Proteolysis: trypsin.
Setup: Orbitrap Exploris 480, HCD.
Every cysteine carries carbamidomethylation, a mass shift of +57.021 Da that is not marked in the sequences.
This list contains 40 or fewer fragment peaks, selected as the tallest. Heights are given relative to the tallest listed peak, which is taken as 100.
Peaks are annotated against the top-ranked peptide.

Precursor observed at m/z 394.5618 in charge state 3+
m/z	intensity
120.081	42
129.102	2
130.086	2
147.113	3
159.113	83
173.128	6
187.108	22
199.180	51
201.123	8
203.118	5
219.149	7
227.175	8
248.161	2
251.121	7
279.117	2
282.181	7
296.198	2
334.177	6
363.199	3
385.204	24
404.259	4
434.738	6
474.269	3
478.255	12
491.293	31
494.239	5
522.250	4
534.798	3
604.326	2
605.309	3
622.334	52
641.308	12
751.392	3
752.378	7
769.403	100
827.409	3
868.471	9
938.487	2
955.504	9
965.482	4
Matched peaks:
y1: 147.113
y2: 248.161
y3: 404.259
y4: 491.293
y5: 622.334
y6: 769.403
y6^2: 385.204
y7: 868.471
y7^2: 434.738
y8: 955.504
y8^2: 478.255
y9^2: 534.798
b2: 227.175
y1-H2O: 129.102
y1-NH3: 130.086
y4-NH3: 474.269
y5-H2O: 604.326
y5-NH3: 605.309
y6-H2O: 751.392
y6-NH3: 752.378
b3-H2O: 296.198
a2: 199.180
int SV-CO: 159.113
int LS-CO: 173.128
int SV: 187.108
int LS: 201.123
int FM-CO: 251.121
int FM: 279.117
int SVF: 334.177
int FMSR: 522.250
imm F: 120.081
Best match: LLSVFMSRTK
Estimated probability: 99%
Calculated mass: 1180.6638 Da; Share of listed intensity explained: 92%; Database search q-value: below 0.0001; Precursor neutral mass: 1180.664 Da; Order not fixed by the main ion series: none